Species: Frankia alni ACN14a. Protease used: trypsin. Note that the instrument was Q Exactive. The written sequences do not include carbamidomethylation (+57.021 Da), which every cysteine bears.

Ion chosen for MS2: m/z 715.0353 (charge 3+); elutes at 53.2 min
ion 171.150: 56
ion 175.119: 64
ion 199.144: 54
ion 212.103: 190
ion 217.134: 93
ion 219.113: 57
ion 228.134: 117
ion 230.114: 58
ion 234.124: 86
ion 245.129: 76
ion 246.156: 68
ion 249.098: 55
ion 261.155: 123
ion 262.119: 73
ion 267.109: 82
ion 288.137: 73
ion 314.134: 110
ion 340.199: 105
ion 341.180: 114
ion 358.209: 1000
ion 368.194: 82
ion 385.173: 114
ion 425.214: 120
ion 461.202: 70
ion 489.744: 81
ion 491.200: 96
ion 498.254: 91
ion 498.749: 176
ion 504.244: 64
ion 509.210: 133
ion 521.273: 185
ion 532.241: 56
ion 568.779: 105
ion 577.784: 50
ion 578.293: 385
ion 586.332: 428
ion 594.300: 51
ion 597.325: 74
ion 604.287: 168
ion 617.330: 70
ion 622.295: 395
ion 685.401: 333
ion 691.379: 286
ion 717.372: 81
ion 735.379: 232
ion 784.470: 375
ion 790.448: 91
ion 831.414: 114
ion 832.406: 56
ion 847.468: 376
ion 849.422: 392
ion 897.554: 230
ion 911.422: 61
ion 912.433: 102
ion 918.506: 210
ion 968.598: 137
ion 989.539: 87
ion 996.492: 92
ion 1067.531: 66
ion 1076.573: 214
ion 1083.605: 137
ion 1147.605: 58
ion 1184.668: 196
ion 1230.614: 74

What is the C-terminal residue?
Lysine (K).

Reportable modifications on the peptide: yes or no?
No modifications to list.

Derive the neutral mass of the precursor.
2142.084 Da. Working: subtract the proton mass 1.00728 from the m/z, then multiply by 3.

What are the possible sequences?
EHGGQIINFASAAGVLGYPNK (very high)

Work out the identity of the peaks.
212.10 internal PN; 219.11 internal FA; 228.13 internal IN; 230.11 internal ASA; 234.12 internal NF-CO; 249.10 b2-H2O; 261.16 y2; 262.12 internal NF; 267.11 b2; 340.20 y3-H2O; 341.18 y3-NH3; 358.21 y3; 368.19 b7^2; 425.21 b8^2; 489.74 b9-H2O^2; 491.20 b5-H2O; 498.75 b9^2; 504.24 y4-NH3; 509.21 b5; 521.27 y4; 568.78 b11-H2O^2; 577.78 b11^2; 578.29 y5; 594.30 a6; 604.29 b6-H2O; 622.30 b6; 691.38 y6; 717.37 b7-H2O; 735.38 b7; 790.45 y7; 831.41 b8-H2O; 847.47 y8; 849.42 b8; 918.51 y9; 989.54 y10; 996.49 b9; 1067.53 b10; 1076.57 y11; 1147.61 y12
Likely co-fragmented peptide: FPTDALVVPSGGLR/2 at m/z 714.90, with 175.12 y1; 245.13 b2; 461.20 b4; 532.24 b5; 586.33 y6; 685.40 y7; 784.47 y8; 897.55 y9; 1184.67 y12